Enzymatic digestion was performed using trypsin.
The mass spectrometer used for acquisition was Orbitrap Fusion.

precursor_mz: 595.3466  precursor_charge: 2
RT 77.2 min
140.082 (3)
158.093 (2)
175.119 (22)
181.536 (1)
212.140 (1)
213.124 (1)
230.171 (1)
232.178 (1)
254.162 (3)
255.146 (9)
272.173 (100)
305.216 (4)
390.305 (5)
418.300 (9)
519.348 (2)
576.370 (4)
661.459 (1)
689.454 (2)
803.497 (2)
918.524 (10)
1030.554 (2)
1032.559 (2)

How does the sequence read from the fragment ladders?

Precursor m/z 595.3466 at 2+ works out to 1188.679 Da neutral mass.

b fragments, read from the N-terminus, starting with one proton (1.007):
b1 418.300: +417.293 = L/I with the terminal +304.21
b2 519.348: +101.048 = T
b3 576.370: +57.022 = G
b4 689.454: +113.084 = L/I
b5 803.497: +114.043 = N
b6 918.524: +115.027 = D
Spacing between the final b ion and MH+ minus water: 253.15 = a gap (could be P + R, in either order)

These steps get as far as (+304.21)-LTGLND<253.15>, leaving the gaps open. I and L are not distinguished.

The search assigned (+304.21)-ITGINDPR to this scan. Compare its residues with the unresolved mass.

The gap of 253.15 is PR, calculated 253.154.
Its calculated mass is 1188.679 Da, and the precursor gives 1188.679.

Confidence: 99%
Ion assignments: 158.093 -> y1-NH3 | 175.119 -> y1 | 254.162 -> y2-H2O | 255.146 -> y2-NH3 | 272.173 -> y2 | 305.216 -> cleaved tag | 390.305 -> a1 | 418.300 -> b1 | 519.348 -> b2 | 576.370 -> b3 | 661.459 -> a4 | 689.454 -> b4 | 803.497 -> b5 | 918.524 -> b6